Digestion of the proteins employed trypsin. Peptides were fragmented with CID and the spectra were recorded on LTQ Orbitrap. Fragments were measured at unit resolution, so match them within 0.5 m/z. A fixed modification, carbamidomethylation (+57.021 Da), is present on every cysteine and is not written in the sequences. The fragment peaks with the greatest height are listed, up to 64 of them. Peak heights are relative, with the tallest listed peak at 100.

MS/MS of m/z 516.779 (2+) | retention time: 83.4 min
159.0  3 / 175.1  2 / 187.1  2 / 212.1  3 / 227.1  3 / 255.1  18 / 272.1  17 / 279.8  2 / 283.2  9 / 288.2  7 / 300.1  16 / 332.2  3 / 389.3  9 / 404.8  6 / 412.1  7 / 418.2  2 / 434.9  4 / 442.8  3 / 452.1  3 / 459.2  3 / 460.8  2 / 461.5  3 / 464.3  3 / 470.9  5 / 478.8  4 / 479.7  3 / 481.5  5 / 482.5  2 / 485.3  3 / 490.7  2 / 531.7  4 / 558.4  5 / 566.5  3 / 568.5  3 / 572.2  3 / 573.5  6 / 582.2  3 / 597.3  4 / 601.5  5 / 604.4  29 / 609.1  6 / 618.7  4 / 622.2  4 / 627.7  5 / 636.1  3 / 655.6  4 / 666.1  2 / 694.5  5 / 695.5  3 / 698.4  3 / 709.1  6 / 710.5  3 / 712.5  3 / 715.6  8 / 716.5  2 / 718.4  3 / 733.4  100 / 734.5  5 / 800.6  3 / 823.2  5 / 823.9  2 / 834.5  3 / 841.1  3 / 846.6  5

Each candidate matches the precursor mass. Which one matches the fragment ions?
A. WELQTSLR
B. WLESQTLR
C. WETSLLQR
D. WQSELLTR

Answer B: WLESQTLR.

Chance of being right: 99%
Ion assignments: 175.1 y1 | 272.1 a2 | 283.2 b2-NH3 | 288.2 y2 | 300.1 b2 | 389.3 y3 | 604.4 y5 | 733.4 y6 | 734.5 y6 M+1 | 846.6 y7